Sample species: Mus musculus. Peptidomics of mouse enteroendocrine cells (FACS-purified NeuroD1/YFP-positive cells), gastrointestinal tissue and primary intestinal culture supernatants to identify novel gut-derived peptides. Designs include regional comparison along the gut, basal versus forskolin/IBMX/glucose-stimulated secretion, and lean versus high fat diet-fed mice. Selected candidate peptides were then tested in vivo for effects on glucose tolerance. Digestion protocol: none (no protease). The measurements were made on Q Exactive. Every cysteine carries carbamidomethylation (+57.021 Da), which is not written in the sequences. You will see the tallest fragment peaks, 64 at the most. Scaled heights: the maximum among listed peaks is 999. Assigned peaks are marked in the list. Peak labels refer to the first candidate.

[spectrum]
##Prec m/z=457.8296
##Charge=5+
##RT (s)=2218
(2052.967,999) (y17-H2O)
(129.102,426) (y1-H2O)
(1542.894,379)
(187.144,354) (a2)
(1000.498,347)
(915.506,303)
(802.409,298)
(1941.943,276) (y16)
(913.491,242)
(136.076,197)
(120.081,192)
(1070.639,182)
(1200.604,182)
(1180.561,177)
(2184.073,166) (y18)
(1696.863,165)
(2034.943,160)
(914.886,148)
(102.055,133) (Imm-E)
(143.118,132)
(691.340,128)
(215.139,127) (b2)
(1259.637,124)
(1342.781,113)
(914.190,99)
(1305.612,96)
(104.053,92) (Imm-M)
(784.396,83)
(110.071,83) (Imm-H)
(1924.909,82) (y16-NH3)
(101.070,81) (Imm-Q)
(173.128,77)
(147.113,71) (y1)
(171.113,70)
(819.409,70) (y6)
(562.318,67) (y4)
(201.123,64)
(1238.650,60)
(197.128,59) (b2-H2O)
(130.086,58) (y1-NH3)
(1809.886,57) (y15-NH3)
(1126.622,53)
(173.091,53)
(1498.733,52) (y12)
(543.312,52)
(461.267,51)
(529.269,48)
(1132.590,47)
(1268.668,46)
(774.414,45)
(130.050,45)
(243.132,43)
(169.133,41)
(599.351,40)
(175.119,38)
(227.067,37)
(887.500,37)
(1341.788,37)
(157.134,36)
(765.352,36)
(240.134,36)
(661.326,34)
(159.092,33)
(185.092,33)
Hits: {"TLEDEAKTHEAQIQEMRQK": "90%"}
Modifications: none; Monoisotopic mass: 2284.1118 Da; Precursor mass error: -0.1 ppm; Cleavages seen: 7 of 18; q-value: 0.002; From protein: Myosin-9 (Myh9, Q8VDD5); Protein positions: 1175-1193; Taxon: Mus musculus; Precursor neutral mass: 2284.112 Da; Order not fixed by the main ion series: D4-K7, T8-I13, Q14-E15, M16-Q18